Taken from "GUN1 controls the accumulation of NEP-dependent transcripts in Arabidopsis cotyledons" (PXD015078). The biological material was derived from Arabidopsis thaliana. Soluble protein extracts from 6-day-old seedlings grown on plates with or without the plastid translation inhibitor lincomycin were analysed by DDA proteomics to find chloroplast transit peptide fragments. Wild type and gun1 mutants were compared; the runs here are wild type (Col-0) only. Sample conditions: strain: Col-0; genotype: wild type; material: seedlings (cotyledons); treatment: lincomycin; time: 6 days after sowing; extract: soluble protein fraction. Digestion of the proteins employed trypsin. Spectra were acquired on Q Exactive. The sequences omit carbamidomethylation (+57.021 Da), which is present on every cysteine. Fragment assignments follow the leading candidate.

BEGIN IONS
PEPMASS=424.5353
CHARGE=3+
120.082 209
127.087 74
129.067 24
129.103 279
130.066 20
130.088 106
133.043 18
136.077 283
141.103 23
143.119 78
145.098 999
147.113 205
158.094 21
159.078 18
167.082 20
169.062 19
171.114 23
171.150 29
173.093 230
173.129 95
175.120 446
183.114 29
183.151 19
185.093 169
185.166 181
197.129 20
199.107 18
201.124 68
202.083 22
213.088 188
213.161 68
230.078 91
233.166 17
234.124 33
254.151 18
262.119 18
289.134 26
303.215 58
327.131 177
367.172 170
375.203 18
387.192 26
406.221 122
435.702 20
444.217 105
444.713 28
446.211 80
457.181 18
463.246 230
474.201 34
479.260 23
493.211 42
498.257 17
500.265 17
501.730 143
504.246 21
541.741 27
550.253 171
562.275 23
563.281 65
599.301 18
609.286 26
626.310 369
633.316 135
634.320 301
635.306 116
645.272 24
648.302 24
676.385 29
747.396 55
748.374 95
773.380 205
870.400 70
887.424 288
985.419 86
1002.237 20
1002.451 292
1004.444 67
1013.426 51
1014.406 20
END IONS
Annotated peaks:
y1 175.120
y2 303.215
y3 463.246
y4 626.310
y5 773.380
y5 2+ 387.192
y6 887.424
y6 2+ 444.217
y7 1002.451
y7 2+ 501.730
y8 2+ 550.253
y8 3+ 367.172
b2 173.093
y1-NH3 158.094
y4-NH3 609.286
y6-NH3 870.400
y6-NH3 2+ 435.702
y7-NH3 985.419
y7-NH3 2+ 493.211
y8-NH3 2+ 541.741
a2 145.098
int PD-CO 185.093
int DN-CO 202.083
int PD 213.088
int DN 230.078
int NF-CO 234.124
int NF 262.119
int CK 289.134
int PDN 327.131
int PDNF 474.201
imm F 120.082
imm C(cam) 133.043
imm Y 136.077
Potential peptides:
1) TAPDNFYCKR 0.99
Molecular formula: C55H82N16O17S
Calculated mass: 1270.5765 Da
Mass error: +6.0 ppm
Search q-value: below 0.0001
Precursor neutral mass: 1270.584 Da